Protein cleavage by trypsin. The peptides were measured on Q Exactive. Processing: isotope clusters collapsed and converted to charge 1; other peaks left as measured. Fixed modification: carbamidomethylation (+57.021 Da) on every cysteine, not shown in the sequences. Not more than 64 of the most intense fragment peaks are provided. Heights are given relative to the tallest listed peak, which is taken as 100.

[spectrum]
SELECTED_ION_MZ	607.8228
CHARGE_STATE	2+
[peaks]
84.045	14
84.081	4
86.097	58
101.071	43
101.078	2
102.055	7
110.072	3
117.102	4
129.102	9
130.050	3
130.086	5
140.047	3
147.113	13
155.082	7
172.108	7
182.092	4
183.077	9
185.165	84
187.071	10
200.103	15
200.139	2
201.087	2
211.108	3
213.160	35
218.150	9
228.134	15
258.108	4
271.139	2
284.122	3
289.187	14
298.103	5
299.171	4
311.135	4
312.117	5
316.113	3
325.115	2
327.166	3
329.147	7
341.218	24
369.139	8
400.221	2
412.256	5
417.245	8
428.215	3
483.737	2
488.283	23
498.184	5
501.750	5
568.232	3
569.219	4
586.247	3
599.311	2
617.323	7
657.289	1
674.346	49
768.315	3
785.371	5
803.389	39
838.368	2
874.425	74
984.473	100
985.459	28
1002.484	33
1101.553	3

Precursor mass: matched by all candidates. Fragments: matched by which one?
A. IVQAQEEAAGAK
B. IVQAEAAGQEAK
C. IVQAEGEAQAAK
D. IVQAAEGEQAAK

The answer is IVQAEGEAQAAK, option C. The matched b and y ions number 11 for A, 11 for B, 15 for C and 12 for D.

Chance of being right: 99%
Identified fragments:
immonium E-H2O 84.045
immonium K-NH3 84.081
immonium L/I 86.097
immonium Q 101.071
immonium E 102.055
y1-H2O 129.102
y1-NH3 130.086
y1 147.113
QA-CO internal 172.108
AE-H2O internal 183.077
a2 185.165
EG internal 187.071
QA internal 200.103
y2-H2O 200.139
AE internal 201.087
b2 213.160
y2 218.150
VQ internal 228.134
AEG internal 258.108
AQA internal 271.139
y3 289.187
EGE-H2O internal 298.103
VQA internal 299.171
QAE-H2O internal 311.135
EGE internal 316.113
QAE internal 329.147
b3 341.218
y4-NH3 400.221
b4 412.256
y4 417.245
VQAE internal 428.215
y5 488.283
y10^2 501.750
p-NH3^2 599.311
y6 617.323
y7 674.346
y8-H2O 785.371
y8 803.389
y9 874.425
y10-H2O 984.473
y10-NH3 985.459
y10 1002.484
y11 1101.553